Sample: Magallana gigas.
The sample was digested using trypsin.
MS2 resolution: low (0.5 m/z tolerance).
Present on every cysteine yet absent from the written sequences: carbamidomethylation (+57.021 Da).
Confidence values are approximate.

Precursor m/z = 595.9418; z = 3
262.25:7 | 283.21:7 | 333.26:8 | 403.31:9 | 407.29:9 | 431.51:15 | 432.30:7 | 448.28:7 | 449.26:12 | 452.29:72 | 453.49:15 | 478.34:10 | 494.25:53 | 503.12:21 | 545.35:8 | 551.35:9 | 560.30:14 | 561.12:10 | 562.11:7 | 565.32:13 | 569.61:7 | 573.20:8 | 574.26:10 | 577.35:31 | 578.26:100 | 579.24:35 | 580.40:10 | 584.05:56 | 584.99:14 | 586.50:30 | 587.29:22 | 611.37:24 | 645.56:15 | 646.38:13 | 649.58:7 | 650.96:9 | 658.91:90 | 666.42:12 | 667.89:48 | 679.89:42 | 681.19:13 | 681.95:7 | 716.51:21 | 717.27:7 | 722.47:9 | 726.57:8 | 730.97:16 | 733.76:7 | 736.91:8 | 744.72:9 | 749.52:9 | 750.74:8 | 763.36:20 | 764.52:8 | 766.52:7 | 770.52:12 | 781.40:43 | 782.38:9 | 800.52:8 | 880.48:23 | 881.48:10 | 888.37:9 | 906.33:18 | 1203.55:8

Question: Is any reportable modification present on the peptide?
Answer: The answer is no.

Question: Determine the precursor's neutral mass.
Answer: M = (m/z − 1.00728) × 3 = 1784.804 Da.

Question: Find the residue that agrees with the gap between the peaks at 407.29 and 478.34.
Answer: The spacing comes out at 71.05. That corresponds to alanine (A), residue mass 71.04.

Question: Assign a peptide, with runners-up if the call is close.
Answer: CFVAPDDTVDTIYNR
Reliability: 0.99
Lower-ranked matches: n/a

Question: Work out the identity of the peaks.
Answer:
b12-H2O++	658.91
y3	452.29
b9-H2O++	494.25
b12++	667.89
y6	781.40
b11++	611.37
y7	880.48
b9++	503.12
y6-H2O	763.36
b8	906.33
y13-H2O++	730.97
y3 M+1	453.49
y4	565.32
y5	666.42
y7 M+1	881.48
b4	478.34
b13++	749.52
b8-H2O	888.37
b7++	403.31
b3	407.29
y6 M+1	782.38
y6-H2O M+1	764.52
b11-H2O	1203.55
y4++	283.21